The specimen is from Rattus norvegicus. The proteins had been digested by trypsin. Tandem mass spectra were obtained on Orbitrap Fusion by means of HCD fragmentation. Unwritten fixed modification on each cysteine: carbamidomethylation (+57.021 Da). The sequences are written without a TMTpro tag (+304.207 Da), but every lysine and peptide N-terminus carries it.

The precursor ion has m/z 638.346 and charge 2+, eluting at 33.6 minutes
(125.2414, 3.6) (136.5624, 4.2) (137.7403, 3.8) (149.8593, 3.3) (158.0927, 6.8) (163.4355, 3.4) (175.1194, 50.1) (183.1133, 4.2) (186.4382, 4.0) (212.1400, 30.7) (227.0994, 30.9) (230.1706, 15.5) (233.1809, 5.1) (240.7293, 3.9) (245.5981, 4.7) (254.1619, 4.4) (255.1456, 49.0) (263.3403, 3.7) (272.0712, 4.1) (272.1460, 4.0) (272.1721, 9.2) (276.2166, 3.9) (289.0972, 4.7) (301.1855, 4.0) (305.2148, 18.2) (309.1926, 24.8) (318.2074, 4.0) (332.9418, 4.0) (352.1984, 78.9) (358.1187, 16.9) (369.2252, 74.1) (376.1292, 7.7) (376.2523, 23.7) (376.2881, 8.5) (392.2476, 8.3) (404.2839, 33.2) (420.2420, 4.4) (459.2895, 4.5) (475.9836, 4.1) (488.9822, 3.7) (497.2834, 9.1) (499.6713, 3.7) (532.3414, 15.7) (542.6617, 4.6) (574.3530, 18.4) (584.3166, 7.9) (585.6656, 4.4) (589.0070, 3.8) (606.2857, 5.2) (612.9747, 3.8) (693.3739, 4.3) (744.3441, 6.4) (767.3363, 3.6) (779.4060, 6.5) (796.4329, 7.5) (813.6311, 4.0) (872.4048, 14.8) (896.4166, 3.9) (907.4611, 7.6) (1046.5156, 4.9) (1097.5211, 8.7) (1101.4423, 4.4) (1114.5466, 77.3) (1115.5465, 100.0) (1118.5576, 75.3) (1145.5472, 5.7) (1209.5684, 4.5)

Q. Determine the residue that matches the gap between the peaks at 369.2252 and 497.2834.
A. Gap: 128.0582 | Match: glutamine (Q) | Residue mass: 128.0586

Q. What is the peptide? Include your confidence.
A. VQCSQPPR
Match probability: 99%

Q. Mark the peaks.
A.
352.1984  y3-NH3
369.2252  y3
175.1194  y1
255.1456  y2-NH3
404.2839  b1
305.2148  cleaved tag
358.1187  internal-QCS-H2O
532.3414  b2
872.4048  y7
272.1721  y2
497.2834  y4
376.2881  a1
584.3166  y5
376.1292  internal-QCS
907.4611  b5
158.0927  y1-NH3
779.4060  b4
744.3441  y6
254.1619  y2-H2O

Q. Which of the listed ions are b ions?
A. b1, b2, b4 and b5.

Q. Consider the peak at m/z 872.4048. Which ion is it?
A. Assignment for m/z 872.4048: y7, i.e. the last 7 residues (QCSQPPR), charge 1+.